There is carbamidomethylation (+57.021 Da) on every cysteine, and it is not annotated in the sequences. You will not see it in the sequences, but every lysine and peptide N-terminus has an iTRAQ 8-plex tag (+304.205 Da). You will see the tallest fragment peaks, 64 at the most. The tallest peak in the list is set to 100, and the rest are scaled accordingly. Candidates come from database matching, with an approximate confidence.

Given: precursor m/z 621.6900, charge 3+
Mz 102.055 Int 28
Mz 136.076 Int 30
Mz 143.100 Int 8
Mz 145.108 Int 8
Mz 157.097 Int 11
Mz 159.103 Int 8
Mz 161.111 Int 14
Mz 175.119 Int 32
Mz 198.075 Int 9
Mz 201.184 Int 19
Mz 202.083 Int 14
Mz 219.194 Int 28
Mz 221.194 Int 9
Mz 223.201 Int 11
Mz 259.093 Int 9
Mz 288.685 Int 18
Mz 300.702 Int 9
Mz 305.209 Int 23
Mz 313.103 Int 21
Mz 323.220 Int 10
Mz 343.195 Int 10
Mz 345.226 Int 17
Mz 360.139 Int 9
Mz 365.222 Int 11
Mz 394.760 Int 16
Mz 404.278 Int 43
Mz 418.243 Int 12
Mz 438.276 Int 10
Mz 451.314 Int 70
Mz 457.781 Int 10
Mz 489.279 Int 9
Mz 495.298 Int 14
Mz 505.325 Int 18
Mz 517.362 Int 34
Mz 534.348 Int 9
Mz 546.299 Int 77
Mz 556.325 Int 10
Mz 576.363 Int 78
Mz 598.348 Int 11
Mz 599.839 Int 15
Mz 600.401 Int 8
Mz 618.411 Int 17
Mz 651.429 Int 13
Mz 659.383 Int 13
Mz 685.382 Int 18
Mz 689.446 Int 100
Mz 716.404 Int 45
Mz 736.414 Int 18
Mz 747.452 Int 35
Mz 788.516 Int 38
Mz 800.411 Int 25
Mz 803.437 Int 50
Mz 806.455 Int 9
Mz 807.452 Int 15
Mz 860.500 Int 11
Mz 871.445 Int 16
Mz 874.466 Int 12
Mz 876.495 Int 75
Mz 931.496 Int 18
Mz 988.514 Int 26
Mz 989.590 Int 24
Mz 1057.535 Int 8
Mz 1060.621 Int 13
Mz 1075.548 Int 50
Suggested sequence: TVALVSGGASGLGAATAR
Assignment confidence: very high, 98%
Elemental formula: C72[13C]7H139N24[15N]O26 | Matched intensity: 44% | Species: Phaeodactylum tricornutum | Precursor neutral mass: 1862.048 Da | Order not fixed by the main ion series: T1-V2, A15-A17
Fragment ions:
689.446: b4
576.363: b3
546.299: y6
1075.548: y13
803.437: y9
716.404: y8
788.516: b5
175.119: y1
988.514: y12
989.590: b8
505.325: b2
931.496: y11
202.083: SGG internal
659.383: y7
1060.621: b9
874.466: y10
418.243: y4
489.279: y5
1057.535: y13-H2O

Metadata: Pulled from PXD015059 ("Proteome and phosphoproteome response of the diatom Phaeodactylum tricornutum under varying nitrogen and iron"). The sample analysed here came from Phaeodactylum tricornutum. Sample conditions: material: cells. Protein digestion was performed with trypsin. Note that the instrument was LTQ Orbitrap Velos.